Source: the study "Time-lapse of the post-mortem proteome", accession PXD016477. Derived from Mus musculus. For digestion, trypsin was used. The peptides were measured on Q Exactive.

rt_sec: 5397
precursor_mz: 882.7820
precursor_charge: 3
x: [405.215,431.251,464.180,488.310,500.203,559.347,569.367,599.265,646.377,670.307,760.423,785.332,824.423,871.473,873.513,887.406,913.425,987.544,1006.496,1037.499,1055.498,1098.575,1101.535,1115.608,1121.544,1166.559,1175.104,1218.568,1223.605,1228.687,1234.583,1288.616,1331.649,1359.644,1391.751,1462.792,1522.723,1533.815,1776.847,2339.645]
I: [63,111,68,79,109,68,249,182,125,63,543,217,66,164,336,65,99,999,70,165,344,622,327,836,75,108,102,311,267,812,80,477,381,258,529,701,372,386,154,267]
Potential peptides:
  AEPDGTEVADKAAYLQNLNSADLLK [secure]
Modifications: none
Elemental formula: C114H184N30O42
Monoisotopic mass: 2645.3184 Da
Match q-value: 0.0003
Protein match: Myosin-1 (Myh1, Q5SX40)
Neutral mass: 2645.324 Da
Order not shown by the fragments: A1-E2, D4-K11, D22-K25
Assignments: 405.215 [int. YLQ], 488.310 [y4+], 500.203 [int. PDGTE], 559.347 [y5+], 599.265 [int. PDGTEV], 646.377 [y6+], 760.423 [y7+], 873.513 [y8+], 887.406 [b17++], 987.544 [y9+], 1098.575 [y10-NH3+], 1115.608 [y10+], 1175.104 [y22++], 1223.605 [y23++], 1228.687 [y11+], 1391.751 [y12+], 1462.792 [y13+], 1533.815 [y14+]